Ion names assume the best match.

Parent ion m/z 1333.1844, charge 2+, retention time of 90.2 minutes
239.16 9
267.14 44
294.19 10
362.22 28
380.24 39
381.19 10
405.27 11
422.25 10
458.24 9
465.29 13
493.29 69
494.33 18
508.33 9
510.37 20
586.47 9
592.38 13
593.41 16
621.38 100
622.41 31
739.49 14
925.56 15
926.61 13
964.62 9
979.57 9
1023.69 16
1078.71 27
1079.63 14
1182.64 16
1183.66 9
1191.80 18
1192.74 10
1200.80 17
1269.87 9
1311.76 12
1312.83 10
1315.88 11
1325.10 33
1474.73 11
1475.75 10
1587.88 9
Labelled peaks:
y2 294.19
y3 422.25
y5 592.38
y6 739.49
y8 925.56
y10 1182.64
y11 1311.76
y12 1474.73
y13 1587.88
b2 267.14
b3 380.24
b5 621.38
b8 979.57
b10 1191.80
y3-NH3 405.27
b3-H2O 362.22
a2 239.16
a4 465.29
a5 593.41
y4 or b4 493.29
precursor-NH3++ 1325.10
b3 13C 381.19
b5 13C 622.41
y10 13C 1183.66
b10 13C 1192.74
y11 13C 1312.83
y12 13C 1475.75
Candidates:
1) HELLQPFNVLYEKEGEFVAQFK, probability 99%
Chemical formula: C126H185N29O35; Monoisotopic mass: 2664.3588 Da; Mass error: -1.7 ppm; Matched intensity: 76%; Cleavages seen: 13 of 21; From protein: Proliferation-associated protein 2G4 (PA2G4, Q9UQ80); Protein's organism: Homo sapiens; Precursor neutral mass: 2664.354 Da; Stretches of unproven order: H1-E2, L4-Q5, P6-N8, K13-E14, G15-E16, V18-A19, F21-K22

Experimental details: Source organism: Homo sapiens. Conditions of this sample: strain: HEK293T; material: cells; extract: GFP-Trap immunoprecipitate, on-bead tryptic digest. The digesting enzyme was trypsin. MS2 spectra: HCD, acquired on Orbitrap Fusion. The fragment scans are low resolution (about ±0.5 m/z).